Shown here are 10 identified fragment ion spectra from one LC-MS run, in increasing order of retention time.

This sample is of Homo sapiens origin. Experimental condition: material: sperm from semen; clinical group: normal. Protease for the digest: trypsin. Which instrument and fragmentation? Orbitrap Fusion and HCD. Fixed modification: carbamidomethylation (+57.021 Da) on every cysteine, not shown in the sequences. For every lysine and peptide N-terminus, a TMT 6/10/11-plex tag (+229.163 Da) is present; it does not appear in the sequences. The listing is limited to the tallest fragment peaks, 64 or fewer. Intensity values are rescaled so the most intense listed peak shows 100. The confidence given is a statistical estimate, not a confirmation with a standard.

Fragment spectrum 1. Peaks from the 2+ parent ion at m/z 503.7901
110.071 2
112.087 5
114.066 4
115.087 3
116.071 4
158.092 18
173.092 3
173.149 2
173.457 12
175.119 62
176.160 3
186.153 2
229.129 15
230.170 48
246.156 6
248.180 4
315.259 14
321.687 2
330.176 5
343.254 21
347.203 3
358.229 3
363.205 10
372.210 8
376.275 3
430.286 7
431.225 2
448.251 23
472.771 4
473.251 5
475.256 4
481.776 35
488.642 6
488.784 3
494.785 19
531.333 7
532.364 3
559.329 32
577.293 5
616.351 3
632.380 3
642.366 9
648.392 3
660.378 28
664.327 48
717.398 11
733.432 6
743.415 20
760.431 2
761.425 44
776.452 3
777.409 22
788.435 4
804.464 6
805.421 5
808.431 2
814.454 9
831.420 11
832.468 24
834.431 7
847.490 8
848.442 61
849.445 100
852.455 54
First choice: ISETTAR
Certainty: 99%
Runners-up: none found
Modified residues: only the fixed ones
Formula: C39[13C]4H76N11[15N]O15
Bond coverage: 6 of 6
Annotation: 175.12 y1; 230.17 cleaved tag; 664.33 y6; 761.43 b5; 559.33 b3; 660.38 b4; 832.47 b6; 448.25 y4; 343.25 b1; 743.42 b5-H2O; 494.79 p-H2O++; 158.09 y1-NH3; 229.13 y2-NH3; 315.26 a1; 814.45 b6-H2O; 642.37 b4-H2O; 430.29 b2; 531.33 a3; 246.16 y2; 804.46 a6; 733.43 a5; 112.09 Imm-R-NH3; 577.29 y5; 330.18 y3-NH3; 632.38 a4; 173.09 int. TA; 347.20 y3; 431.23 y4-NH3

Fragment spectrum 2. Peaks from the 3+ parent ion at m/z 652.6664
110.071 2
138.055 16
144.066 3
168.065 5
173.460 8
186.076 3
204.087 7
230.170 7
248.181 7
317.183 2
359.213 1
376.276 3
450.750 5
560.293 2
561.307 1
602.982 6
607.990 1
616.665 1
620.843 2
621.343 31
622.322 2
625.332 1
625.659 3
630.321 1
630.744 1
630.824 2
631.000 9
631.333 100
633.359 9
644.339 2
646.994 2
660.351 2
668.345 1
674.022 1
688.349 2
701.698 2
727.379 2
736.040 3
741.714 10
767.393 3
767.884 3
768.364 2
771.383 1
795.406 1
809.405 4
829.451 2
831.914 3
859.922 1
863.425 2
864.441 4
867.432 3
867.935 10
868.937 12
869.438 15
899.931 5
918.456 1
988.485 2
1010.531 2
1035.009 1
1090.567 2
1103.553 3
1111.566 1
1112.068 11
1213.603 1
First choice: ENSQM[Oxidation]FQGRPCK
Certainty: 90%
Runners-up: none found
Modified residues: oxidation on M5
Formula: C76[13C]8H136N22[15N]2O25S2
Bond coverage: 6 of 11
Annotation: 631.33 p-CH4SO+++; 633.36 y3; 230.17 cleaved tag; 376.28 y1; 317.18 y3++; 646.99 p-NH3+++; 829.45 y5-NH3; 660.35 a4; 560.29 b3; 688.35 b4; 771.38 b5-CH4SO; 359.21 b1; 561.31 y7++; 918.46 b6-CH4SO

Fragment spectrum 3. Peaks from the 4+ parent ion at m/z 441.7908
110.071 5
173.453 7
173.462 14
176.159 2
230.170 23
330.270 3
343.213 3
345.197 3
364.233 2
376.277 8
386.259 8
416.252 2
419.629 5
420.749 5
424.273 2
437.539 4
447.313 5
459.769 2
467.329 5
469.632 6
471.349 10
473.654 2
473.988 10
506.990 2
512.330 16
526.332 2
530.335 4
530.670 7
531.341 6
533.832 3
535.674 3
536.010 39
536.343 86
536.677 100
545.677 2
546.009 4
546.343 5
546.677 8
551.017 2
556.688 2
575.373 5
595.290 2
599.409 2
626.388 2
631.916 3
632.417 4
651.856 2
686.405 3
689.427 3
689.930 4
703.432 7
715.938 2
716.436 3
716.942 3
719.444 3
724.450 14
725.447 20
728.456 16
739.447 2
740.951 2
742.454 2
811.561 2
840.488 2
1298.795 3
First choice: DKESLKK
Certainty: 90%
Runners-up: none found
Modified residues: only the fixed ones
Formula: C68[13C]16H146N14[15N]4O21
Bond coverage: 4 of 6
Annotation: 230.17 cleaved tag; 473.99 y6+++; 376.28 y1; 467.33 y4++; 437.54 p-NH3++++; 345.20 b1; 416.25 b3++; 459.77 b4++

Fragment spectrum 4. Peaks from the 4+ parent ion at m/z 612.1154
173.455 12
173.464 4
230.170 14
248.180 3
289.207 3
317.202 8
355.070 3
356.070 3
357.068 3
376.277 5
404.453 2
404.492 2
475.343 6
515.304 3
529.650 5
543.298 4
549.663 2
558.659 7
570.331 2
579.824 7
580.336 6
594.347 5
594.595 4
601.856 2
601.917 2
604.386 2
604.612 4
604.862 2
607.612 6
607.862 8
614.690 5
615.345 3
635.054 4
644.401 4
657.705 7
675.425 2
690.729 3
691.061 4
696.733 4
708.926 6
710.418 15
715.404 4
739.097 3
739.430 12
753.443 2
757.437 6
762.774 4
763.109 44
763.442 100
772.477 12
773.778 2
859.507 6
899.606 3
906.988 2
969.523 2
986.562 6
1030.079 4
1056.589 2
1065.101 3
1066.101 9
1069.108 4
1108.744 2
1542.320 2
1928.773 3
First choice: SPEKEEAKSPAEVK
Certainty: 99%
Runners-up: none found
Modified residues: only the fixed ones
Formula: C97[13C]16H189N21[15N]4O33
Bond coverage: 11 of 13
Annotation: 710.42 y13+++; 230.17 cleaved tag; 772.48 y5; 317.20 b1; 607.86 p-NH3++++; 558.66 b9+++; 657.71 b12+++; 579.82 b6++; 708.93 y9++; 607.61 p-H2O++++; 475.34 y2; 859.51 y6; 376.28 y1; 614.69 b11+++; 529.65 b8+++; 691.06 b13+++ M+1; 644.40 y8++; 635.05 y11+++; 543.30 b3; 289.21 a1; 515.30 b5++; 615.35 b7++; 690.73 b13+++; 675.43 y4; 604.39 y3

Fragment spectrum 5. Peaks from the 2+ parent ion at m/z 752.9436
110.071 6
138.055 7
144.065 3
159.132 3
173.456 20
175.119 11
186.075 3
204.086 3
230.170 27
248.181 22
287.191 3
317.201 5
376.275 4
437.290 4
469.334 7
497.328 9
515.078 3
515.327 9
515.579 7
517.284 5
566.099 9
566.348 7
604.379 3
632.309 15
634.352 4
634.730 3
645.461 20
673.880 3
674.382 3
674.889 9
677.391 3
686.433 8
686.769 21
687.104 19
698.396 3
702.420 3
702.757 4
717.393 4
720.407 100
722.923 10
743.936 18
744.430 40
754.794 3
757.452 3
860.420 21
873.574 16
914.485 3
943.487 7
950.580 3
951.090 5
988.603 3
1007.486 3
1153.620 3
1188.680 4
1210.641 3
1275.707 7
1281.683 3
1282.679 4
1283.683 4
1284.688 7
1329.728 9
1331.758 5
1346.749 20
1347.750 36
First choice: SAEDLDKLR
Certainty: 99%
Runners-up: none found
Modified residues: only the fixed ones
Formula: C59[13C]8H115N15[15N]2O21
Bond coverage: 5 of 8
Annotation: 744.43 p-NH3++; 230.17 cleaved tag; 860.42 b6; 645.46 y3; 743.94 p-H2O++; 873.57 y5; 632.31 b4; 175.12 y1; 517.28 b3; 317.20 b1; 1188.68 y8; 437.29 y5++; 988.60 y6

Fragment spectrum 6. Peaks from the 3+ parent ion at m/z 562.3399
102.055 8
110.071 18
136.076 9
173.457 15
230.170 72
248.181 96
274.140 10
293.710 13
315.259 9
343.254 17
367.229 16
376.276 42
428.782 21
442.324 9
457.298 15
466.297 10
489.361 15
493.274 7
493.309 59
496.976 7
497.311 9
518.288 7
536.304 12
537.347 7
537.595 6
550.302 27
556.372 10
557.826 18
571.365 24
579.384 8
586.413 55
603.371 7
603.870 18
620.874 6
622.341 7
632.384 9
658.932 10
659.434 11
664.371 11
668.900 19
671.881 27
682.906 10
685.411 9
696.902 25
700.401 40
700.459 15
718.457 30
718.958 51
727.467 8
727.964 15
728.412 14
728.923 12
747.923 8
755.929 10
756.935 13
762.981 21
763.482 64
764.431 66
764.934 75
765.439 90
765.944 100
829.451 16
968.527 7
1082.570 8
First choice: IVEEERNPLK
Certainty: 99%
Runners-up: none found
Modified residues: only the fixed ones
Formula: C69[13C]8H131N17[15N]2O22
Bond coverage: 9 of 9
Annotation: 230.17 cleaved tag; 493.31 y6++; 586.41 y3; 376.28 y1; 700.40 b4; 671.88 y9++; 550.30 b7++; 571.37 b3; 428.78 y5++; 557.83 y7++; 343.25 b1; 829.45 b5; 700.46 y4; 489.36 y2; 293.71 y3++; 442.32 b2; 315.26 a1; 102.06 Imm-E; 1082.57 b7-NH3; 622.34 y8++; 968.53 b6-NH3

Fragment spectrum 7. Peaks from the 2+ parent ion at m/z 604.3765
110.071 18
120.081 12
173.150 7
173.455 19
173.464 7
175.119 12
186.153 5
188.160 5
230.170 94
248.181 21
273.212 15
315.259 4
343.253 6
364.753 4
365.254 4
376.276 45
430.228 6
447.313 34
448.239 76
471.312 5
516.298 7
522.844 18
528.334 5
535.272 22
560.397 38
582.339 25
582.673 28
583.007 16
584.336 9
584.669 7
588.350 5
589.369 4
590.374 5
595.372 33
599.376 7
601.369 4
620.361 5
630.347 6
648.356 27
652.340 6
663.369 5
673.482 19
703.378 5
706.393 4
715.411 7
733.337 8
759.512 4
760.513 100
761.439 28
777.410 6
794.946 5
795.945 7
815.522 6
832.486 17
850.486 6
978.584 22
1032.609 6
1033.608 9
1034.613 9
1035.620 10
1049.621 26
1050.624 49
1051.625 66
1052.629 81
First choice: M[Oxidation]ASLLAK
Certainty: 95%
Runners-up: none found
Modified residues: oxidation on M1
Formula: C48[13C]8H100N10[15N]2O14S
Bond coverage: 5 of 6
Annotation: 760.51 y5; 230.17 cleaved tag; 448.24 b2; 376.28 y1; 560.40 y3; 447.31 y2; 595.37 p-H2O++; 761.44 b5; 648.36 b4; 535.27 b3; 673.48 y4; 832.49 b6; 430.23 b2-H2O; 630.35 b4-H2O; 620.36 a4
Likely also present: AASGFNAMEDAQTLR, charge 3, m/z 604.30; its peaks: 175.12 y1; 516.30 b4; 588.35 y5; 663.37 b5; 703.38 y6; 777.41 b6

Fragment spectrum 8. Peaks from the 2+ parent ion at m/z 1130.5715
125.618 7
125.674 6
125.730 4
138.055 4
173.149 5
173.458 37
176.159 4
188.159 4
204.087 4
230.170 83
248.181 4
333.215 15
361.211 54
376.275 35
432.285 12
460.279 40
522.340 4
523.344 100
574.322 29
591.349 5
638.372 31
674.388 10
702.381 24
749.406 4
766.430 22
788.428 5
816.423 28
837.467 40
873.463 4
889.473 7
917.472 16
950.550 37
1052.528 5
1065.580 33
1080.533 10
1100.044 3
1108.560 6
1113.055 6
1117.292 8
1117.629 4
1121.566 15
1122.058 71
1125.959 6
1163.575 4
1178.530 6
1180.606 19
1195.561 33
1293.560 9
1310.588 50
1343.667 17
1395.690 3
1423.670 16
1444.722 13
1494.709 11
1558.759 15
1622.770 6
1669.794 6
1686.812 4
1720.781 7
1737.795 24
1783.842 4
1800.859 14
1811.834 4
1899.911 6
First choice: MVNQNTYDDIAQDFK
Certainty: 99%
Runners-up: none found
Modified residues: only the fixed ones
Formula: C93[13C]8H156N22[15N]2O32S
Bond coverage: 14 of 14
Annotation: 523.34 y2; 230.17 cleaved tag; 1122.06 p-NH3++; 361.21 b1; 1310.59 b9; 460.28 b2; 837.47 y5; 950.55 y6; 376.28 y1; 1195.56 b8; 1065.58 y7; 638.37 y3; 574.32 b3; 816.42 b5; 702.38 b4; 1737.80 b13; 766.43 y4; 1180.61 y8; 1343.67 y9; 917.47 b6; 1423.67 b10; 1121.57 p-H2O++; 333.22 a1; 1558.76 y11; 1800.86 y13; 1444.72 y10; 432.29 a2; 1494.71 b11; 674.39 a4; 1080.53 b7; 1293.56 b9-NH3; 1720.78 b13-NH3; 889.47 a6; 1178.53 b8-NH3; 1669.79 y12-NH3; 1622.77 b12; 788.43 a5; 749.41 y4-NH3; 1783.84 y13-NH3; 1686.81 y12; 1163.58 y8-NH3

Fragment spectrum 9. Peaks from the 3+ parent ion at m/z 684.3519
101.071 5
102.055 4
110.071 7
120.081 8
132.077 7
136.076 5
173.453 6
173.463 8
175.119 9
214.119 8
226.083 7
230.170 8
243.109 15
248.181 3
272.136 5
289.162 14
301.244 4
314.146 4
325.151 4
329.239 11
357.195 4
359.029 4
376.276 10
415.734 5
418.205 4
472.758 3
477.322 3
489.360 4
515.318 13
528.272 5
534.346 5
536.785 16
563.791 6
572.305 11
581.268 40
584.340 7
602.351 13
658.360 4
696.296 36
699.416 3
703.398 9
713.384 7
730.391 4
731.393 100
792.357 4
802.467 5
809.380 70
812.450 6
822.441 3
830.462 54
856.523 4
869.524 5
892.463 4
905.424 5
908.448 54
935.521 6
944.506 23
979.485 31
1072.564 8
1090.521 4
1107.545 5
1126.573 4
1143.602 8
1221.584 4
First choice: VWSEVNQAVLDYENR
Certainty: 99%
Runners-up: none found
Modified residues: only the fixed ones
Formula: C88[13C]4H140N23[15N]O29
Bond coverage: 14 of 14
Annotation: 731.39 b4; 809.38 y6; 908.45 y7; 830.46 b5; 581.27 y4; 696.30 y5; 979.49 y8; 944.51 b6; 243.11 int. NQ; 289.16 y2; 515.32 b2; 602.35 b3; 329.24 b1; 175.12 y1; 703.40 a4; 214.12 int. VN; 230.17 cleaved tag; 1143.60 b8; 1072.56 b7; 584.34 b3-H2O; 713.38 b4-H2O; 812.45 b5-H2O; 1107.55 y9; 136.08 Imm-Y; 101.07 Imm-Q; 802.47 a5; 272.14 y2-NH3; 102.06 Imm-E; 314.15 int. NQA; 418.21 y3; 1221.58 y10; 1126.57 b8-NH3; 792.36 y6-NH3; 1090.52 y9-NH3; 301.24 a1

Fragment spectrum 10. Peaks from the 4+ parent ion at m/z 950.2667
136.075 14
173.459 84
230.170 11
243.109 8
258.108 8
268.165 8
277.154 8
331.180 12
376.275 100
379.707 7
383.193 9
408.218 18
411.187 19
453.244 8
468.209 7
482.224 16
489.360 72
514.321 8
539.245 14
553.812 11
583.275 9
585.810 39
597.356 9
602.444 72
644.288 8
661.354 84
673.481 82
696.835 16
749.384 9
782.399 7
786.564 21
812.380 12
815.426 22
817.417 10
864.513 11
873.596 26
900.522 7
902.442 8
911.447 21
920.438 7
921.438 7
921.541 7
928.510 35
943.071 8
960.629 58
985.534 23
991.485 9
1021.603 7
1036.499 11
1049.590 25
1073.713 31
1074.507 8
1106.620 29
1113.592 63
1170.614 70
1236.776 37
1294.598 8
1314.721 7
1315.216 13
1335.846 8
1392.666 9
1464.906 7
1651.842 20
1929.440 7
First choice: LGGGM[Oxidation]PGLGQGPPTDAPAVDTAEQVYISSLALLK
Certainty: 99%
Runners-up: none found
Modified residues: oxidation on M5
Formula: C163[13C]8H279N39[15N]2O53S
Bond coverage: 18 of 33
Annotation: 376.28 y1; 661.35 b5; 673.48 y4; 602.44 y3; 489.36 y2; 1170.61 b11; 1113.59 b10; 960.63 y7; 1236.78 y9; 928.51 b8; 1073.71 y8; 1106.62 b11-CH4SO; 873.60 y6; 1049.59 b10-CH4SO; 985.53 b9; 815.43 b7; 786.56 y5; 1651.84 b16; 411.19 int. PPTD; 482.22 int. PPTDA; 136.08 Imm-Y; 1315.22 y23++ M+1; 230.17 cleaved tag; 864.51 b8-CH4SO; 383.19 int. PAVD; 597.36 b5-CH4SO; 268.17 int. PGL; 258.11 int. EQ; 277.15 int. YI; 453.24 int. PGLGQ; 514.32 b4; 1335.85 y10; 243.11 int. GQG; 921.54 b9-CH4SO; 1314.72 y23++; 900.52 a8